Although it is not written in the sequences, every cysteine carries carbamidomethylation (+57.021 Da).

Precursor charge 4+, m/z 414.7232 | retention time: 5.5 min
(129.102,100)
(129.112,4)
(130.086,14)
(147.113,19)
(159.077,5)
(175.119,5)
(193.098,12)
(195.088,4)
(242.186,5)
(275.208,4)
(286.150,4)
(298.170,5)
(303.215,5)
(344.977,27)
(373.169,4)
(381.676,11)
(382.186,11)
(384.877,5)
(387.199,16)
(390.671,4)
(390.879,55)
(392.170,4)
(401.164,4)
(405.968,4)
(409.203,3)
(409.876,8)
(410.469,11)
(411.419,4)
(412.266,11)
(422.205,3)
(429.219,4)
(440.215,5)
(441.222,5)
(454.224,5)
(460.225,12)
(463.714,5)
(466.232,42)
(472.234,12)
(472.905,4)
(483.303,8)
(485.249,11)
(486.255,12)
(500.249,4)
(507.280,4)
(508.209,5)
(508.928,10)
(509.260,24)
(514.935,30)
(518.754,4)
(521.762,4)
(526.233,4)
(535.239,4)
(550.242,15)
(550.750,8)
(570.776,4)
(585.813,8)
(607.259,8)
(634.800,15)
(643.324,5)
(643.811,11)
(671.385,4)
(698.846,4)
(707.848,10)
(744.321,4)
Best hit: LKEDERVDSTAHKK (prob. 99%)
Molecular formula: C69H118N22O25
Calculated monoisotopic mass: 1654.8638 Da
Error: -0.1 ppm
Explained intensity: 48%
Bond coverage: 9 of 13
Source protein: Protein TASOR 2 (TASOR2, Q5VWN6)
Residues: 2326-2339
Species: Homo sapiens
Observed mass: 1654.864 Da
Order not fixed by the main ion series: E5-D8, S9-T10
Peak identities: 129.102 = y1-18; 129.112 = R immonium; 130.086 = y1-17; 147.113 = y1; 242.186 = b2; 275.208 = y2; 373.169 = KED internal; 390.879 = y10^3; 410.469 = precursor-17^4; 412.266 = y3; 429.219 = y11^3; 472.234 = y12^3; 483.303 = y4; 486.255 = b4; 500.249 = DERV internal; 514.935 = y13^3; 585.813 = y10^2; 643.324 = y11^2; 671.385 = y6; 698.846 = y12-18^2; 707.848 = y12^2

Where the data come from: Sample source (organism): Homo sapiens. Protein digestion was performed with trypsin. Fragmentation by HCD.